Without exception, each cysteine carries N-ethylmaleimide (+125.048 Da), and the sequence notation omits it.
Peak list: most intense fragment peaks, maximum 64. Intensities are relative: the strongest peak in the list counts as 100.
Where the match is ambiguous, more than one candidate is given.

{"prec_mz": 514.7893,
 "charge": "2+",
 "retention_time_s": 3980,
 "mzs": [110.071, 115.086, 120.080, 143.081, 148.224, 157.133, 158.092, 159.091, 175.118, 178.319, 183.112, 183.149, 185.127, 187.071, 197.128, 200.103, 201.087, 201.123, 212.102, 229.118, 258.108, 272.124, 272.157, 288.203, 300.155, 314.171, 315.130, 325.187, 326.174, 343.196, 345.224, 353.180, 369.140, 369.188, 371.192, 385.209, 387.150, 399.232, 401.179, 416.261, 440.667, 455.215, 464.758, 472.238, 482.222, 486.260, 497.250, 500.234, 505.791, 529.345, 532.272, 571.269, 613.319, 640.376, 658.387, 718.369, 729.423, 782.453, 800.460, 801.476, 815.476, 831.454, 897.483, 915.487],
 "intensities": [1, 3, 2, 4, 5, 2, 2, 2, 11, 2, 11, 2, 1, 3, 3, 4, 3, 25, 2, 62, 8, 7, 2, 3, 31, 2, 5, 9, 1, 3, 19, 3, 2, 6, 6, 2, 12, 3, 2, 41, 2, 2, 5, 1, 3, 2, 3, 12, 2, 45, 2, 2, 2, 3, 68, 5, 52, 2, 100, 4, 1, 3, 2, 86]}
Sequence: IDAAEIAGLR (near certain)
Formula: C44H77N13O15 | Theoretical neutral mass: 1027.5662 Da | Error: -2.1 ppm | Bonds covered: 9 of 9 | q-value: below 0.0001 | Precursor neutral mass: 1027.564 Da
Fragment ions: 175.118 is y(1), 288.203 is y(2), 345.224 is y(3), 416.261 is y(4), 529.345 is y(5), 658.387 is y(6), 729.423 is y(7), 800.460 is y(8), 915.487 is y(9), 229.118 is b(2), 300.155 is b(3), 371.192 is b(4), 500.234 is b(5), 613.319 is b(6), 158.092 is y(1)-NH3, 399.232 is y(4)-NH3, 640.376 is y(6)-H2O, 782.453 is y(8)-H2O, 897.483 is y(9)-H2O, 353.180 is b(4)-H2O, 482.222 is b(5)-H2O, 201.123 is a(2), 272.157 is a(3), 343.196 is a(4), 472.238 is a(5), 115.086 is internal AA-CO, 143.081 is internal AA, 157.133 is internal IA-CO, 185.127 is internal IA, 187.071 is internal DA, 201.087 is internal AE, 258.108 is internal DAA, 272.124 is internal AAE, 314.171 is internal AEI, 385.209 is internal AAEI, 387.150 is internal DAAE

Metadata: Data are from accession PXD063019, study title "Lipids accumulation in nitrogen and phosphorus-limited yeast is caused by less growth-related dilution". The study covers Yarrowia lipolytica and Rhodotorula toruloides. The sample: strain: IFO0880; material: cells; method: label-free data-dependent acquisition, Orbitrap Fusion Lumos. Digested with trypsin. The peptide ions were fragmented by HCD.